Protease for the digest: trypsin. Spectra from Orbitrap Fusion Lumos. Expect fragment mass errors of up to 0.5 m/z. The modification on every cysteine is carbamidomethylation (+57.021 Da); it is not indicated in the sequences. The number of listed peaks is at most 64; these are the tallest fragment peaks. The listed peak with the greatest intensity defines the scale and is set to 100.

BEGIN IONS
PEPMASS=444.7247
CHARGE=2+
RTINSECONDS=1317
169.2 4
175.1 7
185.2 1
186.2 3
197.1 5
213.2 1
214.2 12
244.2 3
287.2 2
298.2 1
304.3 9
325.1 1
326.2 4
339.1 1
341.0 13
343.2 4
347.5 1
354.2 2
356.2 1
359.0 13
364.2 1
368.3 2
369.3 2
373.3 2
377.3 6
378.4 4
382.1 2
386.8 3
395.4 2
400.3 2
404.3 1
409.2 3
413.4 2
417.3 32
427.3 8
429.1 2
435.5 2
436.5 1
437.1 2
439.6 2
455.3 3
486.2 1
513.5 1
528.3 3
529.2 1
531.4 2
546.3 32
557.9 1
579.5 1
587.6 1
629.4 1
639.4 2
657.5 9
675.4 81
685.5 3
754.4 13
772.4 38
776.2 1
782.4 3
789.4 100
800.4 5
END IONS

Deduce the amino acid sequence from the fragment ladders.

The precursor ion (m/z 444.7247, charge 2+) has a neutral mass of 887.435 Da.

y series, read from the C-terminus, starting from water plus a proton (19.018):
y1 175.1: +156.1 = R
y2 304.3: +129.2 = E
y3 417.3: +113.0 = L/I
y4 546.3: +129.0 = E
y5 675.4: +129.1 = E
y6 789.4: +114.0 = N
Mass difference, last y ion to MH+: 99.0 = V

b series | from N-terminus | start H+ (1.007):
b2 214.2: +213.2 = a mass that would fit G + R, or N + V
b3 343.2: +129.0 = E

Sequence matched: VNEELER (theoretical mass 887.435 Da). Telling L from I takes more than these masses.

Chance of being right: 99%
Fragment annotation:
175.1 y1
186.2 a2
197.1 b2-NH3
214.2 b2
304.3 y2
326.2 b3-NH3
343.2 b3
395.4 y6++
400.3 y3-NH3
417.3 y3
455.3 b4-NH3
528.3 y4-H2O
529.2 y4-H2O isotope
546.3 y4
657.5 y5-H2O
675.4 y5
772.4 y6-NH3
789.4 y6